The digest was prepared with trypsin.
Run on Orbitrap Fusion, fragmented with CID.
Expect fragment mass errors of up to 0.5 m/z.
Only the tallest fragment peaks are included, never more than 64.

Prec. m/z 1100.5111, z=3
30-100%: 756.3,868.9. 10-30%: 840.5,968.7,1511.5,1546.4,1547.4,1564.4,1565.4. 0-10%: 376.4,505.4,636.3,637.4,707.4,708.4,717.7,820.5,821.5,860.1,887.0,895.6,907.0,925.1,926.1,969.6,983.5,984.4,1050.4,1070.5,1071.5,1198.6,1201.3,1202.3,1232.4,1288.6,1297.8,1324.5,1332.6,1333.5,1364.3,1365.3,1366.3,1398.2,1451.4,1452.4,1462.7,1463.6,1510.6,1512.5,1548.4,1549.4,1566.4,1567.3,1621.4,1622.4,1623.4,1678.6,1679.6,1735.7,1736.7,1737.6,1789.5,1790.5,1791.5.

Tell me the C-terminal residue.
K, lysine.

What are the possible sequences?
NSMHVDMADEAYSIGPAPSQQSYLAMEK(tmt)
Certainty: 98%

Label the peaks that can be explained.
y14^2 868.9, y11^2 756.3, b14 iso1 1565.4, b14 1564.4, y16^2 968.7, b14-H2O 1546.4, b14-H2O iso1 1547.4, y11 iso1 1511.5, y11 1510.6, y10^2 or y4 707.4, b12 1364.3, b12 iso1 1365.3, b15 iso1 1622.4, y15^2 925.1, y5 820.5, b15 1621.4, y3 636.3, b17 1789.5, y7 1070.5, b17 iso1 1790.5, b11 1201.3, y14 1735.7, y5 iso1 821.5, y7 iso1 1071.5, b11 iso1 1202.3, b13 1451.4, b25^2 1332.6, y13 iso1 1679.6, b13 iso1 1452.4, y6 983.5, y13 1678.6, y3 iso1 637.4, b27^2 1462.7

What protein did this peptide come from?
Methylcrotonoyl-CoA carboxylase subunit alpha, mitochondrial (Mccc1, Q99MR8), residues 81 to 108.

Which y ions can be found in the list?
y3, y5, y6, y7, y11, y13, y14, y15 and y16.

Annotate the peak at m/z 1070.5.
m/z 1070.5 represents y7, namely the last 7 residues (SYLAMEK), charge 1+.

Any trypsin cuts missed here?
None.